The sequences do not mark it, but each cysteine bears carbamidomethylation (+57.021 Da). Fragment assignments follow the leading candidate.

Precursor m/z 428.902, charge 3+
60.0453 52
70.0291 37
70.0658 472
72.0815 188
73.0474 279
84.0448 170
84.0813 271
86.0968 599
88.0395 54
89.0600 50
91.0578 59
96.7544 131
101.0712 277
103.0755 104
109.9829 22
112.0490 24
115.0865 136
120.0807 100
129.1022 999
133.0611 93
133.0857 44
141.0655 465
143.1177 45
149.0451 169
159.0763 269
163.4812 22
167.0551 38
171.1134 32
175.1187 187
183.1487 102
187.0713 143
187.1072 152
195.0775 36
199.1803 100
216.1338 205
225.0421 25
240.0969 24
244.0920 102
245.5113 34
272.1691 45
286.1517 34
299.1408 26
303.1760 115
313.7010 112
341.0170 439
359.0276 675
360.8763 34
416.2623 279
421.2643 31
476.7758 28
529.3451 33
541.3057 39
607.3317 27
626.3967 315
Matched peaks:
mz,ion
175.12,y(1) +R
303.18,y(2) +Q
416.26,y(3) +L
529.35,y(4) +I
626.40,y(5) +P
313.70,y(5)²⁺
421.26,y(7)²⁺ +SK
607.33,y(10)²⁺ +DQE
187.07,b(2) +AD
286.15,y(2)-NH3
476.78,y(8)-H2O²⁺
541.31,y(9)-NH3²⁺
159.08,a(2)
60.05,Imm-S
70.07,Imm-P
84.04,Imm-E-H2O
84.08,Imm-K-NH3
86.10,Imm-L/I
88.04,Imm-D
101.07,Imm-Q
Peptide: ADQESKPILQR
Est. probability: 99%
Alternatives: none in contention
Mods: none | Theoretical neutral mass: 1283.6834 Da | Cleavages seen: 8 of 10 | Neutral mass: 1283.684 Da | Residues the ladder does not order: Q3-E4, S5-K6

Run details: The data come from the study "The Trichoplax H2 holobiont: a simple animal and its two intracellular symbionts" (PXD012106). The sample derives from Trichoplax sp. H2. Conditions of this sample: material: whole animals. Cleaved with trypsin. The instrument in this experiment was Q Exactive; ions were fragmented by HCD.